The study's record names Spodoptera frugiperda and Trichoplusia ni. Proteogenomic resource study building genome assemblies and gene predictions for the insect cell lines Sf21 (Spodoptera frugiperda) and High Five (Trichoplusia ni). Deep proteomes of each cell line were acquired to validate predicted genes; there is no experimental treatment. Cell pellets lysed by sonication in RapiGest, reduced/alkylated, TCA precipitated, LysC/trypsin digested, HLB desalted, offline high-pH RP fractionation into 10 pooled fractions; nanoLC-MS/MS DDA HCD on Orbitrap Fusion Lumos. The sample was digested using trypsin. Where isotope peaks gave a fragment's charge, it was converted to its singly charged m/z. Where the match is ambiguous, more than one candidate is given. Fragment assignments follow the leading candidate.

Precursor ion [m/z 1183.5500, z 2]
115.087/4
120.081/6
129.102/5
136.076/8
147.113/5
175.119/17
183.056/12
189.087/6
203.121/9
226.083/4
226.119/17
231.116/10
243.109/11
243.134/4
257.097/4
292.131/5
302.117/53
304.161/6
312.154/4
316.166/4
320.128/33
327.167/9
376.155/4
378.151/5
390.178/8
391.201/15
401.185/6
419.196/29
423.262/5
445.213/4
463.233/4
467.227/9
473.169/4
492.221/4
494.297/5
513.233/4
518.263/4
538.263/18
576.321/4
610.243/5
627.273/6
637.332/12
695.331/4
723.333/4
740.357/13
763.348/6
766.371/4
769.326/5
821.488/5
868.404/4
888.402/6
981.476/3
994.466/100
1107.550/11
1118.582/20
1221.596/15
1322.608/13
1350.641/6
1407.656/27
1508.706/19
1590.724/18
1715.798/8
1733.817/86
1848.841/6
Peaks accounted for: 175.119 [y1], 304.161 [y2], 467.227 [y3], 538.263 [y4], 637.332 [y5], 766.371 [y6], 994.466 [y8], 1107.550 [y9], 1221.596 [y10], 1350.641 [y11], 1407.656 [y12], 1508.706 [y13], 1733.817 [y15], 1848.841 [y16], 189.087 [b2], 320.128 [b3], 419.196 [b4], 518.263 [b5], 695.331 [y12-H2O 2+], 1715.798 [y15-H2O], 302.117 [b3-H2O], 401.185 [b4-H2O], 292.131 [a3], 391.201 [a4], 203.121 [internal-MV-CO], 226.119 [internal-PQ], 231.116 [internal-MV], 312.154 [internal-VDP], 327.167 [internal-PQT], 445.213 [internal-MVVD], 513.233 [internal-PQTGE], 627.273 [internal-PQTGEN], 136.076 [Imm-Y]
Peptide call: STMVVDPQTGENIPMEVAYER - 0.99
Modified residues: none; Elemental formula: C100H160N26O36S2; Calculated mass: 2365.0930 Da; Bonds covered: 17 of 20; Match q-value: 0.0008